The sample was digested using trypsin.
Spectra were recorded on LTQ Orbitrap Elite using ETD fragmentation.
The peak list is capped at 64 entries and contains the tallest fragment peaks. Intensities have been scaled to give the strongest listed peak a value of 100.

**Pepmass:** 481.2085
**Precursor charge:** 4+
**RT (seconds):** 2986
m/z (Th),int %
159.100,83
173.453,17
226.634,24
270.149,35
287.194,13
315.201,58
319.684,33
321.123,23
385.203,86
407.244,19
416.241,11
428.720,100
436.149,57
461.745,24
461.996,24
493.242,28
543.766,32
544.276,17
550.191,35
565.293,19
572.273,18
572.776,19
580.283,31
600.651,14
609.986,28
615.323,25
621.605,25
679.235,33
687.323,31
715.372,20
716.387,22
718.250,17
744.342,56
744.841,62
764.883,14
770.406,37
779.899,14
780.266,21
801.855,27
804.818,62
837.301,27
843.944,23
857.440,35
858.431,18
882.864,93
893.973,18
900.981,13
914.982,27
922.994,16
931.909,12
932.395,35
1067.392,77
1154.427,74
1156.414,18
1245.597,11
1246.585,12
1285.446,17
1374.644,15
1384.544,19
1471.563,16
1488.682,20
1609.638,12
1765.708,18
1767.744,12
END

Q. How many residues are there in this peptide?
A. A total of 17 residues.

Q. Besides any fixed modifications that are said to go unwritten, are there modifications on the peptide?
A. No modification to report.

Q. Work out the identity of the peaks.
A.
159.100	z1 +R
315.201	z2 +R
226.634	z3 2+ +H
270.149	z4 2+ +S
319.684	z5 2+ +V
385.203	z6 2+ +M
428.720	z7 2+ +S
493.242	z8 2+ +E
543.766	z9 2+ +T
572.273	z10 2+ +G
687.323	z12 2+ +ET
744.342	z13 2+ +N
801.855	z14 2+ +D
321.123	c3 +DGM
436.149	c4 +D
550.191	c5 +N
679.235	c6 +E
837.301	c8 +TG
1067.392	c10 +TE
1154.427	c11 +S
1384.544	c13 +MV
1471.563	c14 +S
804.818	c15 2+ +H
882.864	c16 2+ +R
770.406	z6+H
857.440	z7+H
1245.597	z11+H
1374.644	z12+H
1488.682	z13+H
572.776	z10 2+ M+1
744.841	z13 2+ M+1

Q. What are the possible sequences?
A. DGMDNETGTESMVSHRR
Est. probability: 0.99
Alternatives: -

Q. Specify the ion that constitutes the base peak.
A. It is z7 2+ at m/z 428.720: the last 7 residues (SMVSHRR), charge 2+.